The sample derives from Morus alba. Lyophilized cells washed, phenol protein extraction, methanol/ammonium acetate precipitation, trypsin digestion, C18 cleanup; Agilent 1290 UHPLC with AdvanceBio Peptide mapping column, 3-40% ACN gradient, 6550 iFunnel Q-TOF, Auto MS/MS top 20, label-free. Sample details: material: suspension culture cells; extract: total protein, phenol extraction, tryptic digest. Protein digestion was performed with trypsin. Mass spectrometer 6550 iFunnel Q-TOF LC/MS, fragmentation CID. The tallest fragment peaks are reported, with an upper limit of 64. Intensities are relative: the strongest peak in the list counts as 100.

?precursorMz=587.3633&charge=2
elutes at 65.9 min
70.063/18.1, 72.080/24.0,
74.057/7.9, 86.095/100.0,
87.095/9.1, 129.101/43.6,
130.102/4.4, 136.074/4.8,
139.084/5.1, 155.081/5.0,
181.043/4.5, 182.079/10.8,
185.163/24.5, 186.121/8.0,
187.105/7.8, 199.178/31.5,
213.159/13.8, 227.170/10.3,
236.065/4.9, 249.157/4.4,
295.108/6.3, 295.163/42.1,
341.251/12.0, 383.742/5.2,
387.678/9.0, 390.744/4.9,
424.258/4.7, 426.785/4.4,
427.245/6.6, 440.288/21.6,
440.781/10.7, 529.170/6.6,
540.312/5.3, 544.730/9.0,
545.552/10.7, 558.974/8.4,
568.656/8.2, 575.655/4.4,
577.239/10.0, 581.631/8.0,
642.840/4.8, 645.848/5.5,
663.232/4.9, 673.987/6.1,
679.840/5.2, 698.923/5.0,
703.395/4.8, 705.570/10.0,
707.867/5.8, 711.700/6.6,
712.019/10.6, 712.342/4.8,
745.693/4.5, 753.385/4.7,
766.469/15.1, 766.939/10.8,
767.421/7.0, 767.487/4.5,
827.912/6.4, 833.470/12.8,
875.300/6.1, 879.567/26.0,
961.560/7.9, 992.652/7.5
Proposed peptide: VLKPGGTILLY
Estimated probability: 90%
Modified residues: none; Elemental formula: C57H96N12O14; Observed mass: 1172.712 Da; Termini: one end was not made by the enzyme
Assignments:
70.063  immonium P
72.080  immonium V
86.095  immonium L/I
136.074  immonium Y
155.081  int. PG
182.079  y1
185.163  a2
213.159  b2
295.163  y2
341.251  b3
383.742  b8^2
440.288  b9^2
766.469  b8
833.470  y8
879.567  b9
961.560  y9
992.652  b10